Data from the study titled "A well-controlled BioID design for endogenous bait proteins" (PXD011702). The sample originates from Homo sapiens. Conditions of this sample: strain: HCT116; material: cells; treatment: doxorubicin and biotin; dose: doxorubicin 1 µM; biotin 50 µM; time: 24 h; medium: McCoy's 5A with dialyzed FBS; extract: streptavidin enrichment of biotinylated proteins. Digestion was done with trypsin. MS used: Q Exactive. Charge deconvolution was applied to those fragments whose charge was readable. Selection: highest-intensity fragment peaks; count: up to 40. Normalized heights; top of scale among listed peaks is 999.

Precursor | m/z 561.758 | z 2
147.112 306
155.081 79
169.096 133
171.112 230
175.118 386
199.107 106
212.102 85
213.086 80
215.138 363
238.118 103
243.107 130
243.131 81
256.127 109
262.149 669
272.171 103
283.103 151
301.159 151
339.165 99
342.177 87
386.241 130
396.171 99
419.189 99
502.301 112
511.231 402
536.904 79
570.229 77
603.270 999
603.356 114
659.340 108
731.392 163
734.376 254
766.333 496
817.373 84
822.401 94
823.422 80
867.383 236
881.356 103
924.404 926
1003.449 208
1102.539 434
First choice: TPGTYPEDSR
Confidence: very strong, 99%
Molecular formula: C47H71N13O19 | Matched intensity: 59% | Cleavages seen: 7 of 9 | Taxon: Homo sapiens | Measured neutral mass: 1121.501 Da
Peak annotations: {"155.08": "PG internal", "171.11": "a2", "175.12": "y1", "199.11": "b2", "238.12": "b3-H2O", "256.13": "b3", "262.15": "y2", "339.17": "b4-H2O", "419.19": "PGTY internal", "511.23": "y9²⁺", "603.27": "y5", "766.33": "y6", "867.38": "y7", "924.40": "y8", "1003.45": "y9-H2O"}